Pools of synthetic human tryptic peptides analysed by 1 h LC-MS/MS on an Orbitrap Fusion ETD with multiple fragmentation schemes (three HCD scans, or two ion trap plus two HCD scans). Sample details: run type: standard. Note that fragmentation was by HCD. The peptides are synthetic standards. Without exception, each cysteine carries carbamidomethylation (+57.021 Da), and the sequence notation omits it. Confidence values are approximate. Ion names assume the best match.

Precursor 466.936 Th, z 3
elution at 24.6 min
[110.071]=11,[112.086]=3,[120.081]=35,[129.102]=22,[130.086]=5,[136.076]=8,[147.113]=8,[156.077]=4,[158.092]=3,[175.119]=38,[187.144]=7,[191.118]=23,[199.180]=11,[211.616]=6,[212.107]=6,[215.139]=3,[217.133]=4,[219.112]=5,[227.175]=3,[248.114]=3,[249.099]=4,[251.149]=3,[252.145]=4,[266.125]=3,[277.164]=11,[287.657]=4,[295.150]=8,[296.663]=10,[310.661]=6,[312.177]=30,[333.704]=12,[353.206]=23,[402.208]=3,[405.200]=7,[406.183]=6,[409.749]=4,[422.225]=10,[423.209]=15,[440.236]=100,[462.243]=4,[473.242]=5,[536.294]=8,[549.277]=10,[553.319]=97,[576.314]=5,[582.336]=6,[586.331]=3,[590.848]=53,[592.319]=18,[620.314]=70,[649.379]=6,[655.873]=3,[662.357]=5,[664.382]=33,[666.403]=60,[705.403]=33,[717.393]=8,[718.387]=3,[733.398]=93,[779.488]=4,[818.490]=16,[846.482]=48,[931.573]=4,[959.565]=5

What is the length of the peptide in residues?
Its length is 12 residues.

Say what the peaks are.
110.071 is immonium H, 112.086 is immonium R-NH3, 120.081 is immonium F, 158.092 is y1-NH3, 175.119 is y1, 191.118 is a2, 199.180 is internal IL-CO, 212.107 is y3-NH3^2, 219.112 is b2, 227.175 is internal IL, 266.125 is internal QH, 277.164 is y4^2, 295.150 is y2-NH3, 310.661 is b6^2, 312.177 is y2, 333.704 is y5^2, 402.208 is internal SRSA, 422.225 is y3-H2O, 423.209 is y3-NH3, 440.236 is y3, 462.243 is b4, 536.294 is y4-NH3, 549.277 is b5, 553.319 is y4, 582.336 is y10-NH3^2, 590.848 is y10^2, 592.319 is a6, 620.314 is b6, 649.379 is y5-NH3, 655.873 is y11-NH3^2, 664.382 is y11^2, 666.403 is y5, 705.403 is a7, 733.398 is b7, 779.488 is y6, 818.490 is a8, 846.482 is b8, 931.573 is a9, 959.565 is b9

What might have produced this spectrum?
AFSRSAILIQHR
Match probability: 0.99
Next best: none

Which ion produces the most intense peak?
The ion at m/z 440.236 is y3, corresponding to the last 3 residues (QHR), charge 1+.

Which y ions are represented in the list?
y1, y2, y3, y4, y5, y6, y10 and y11.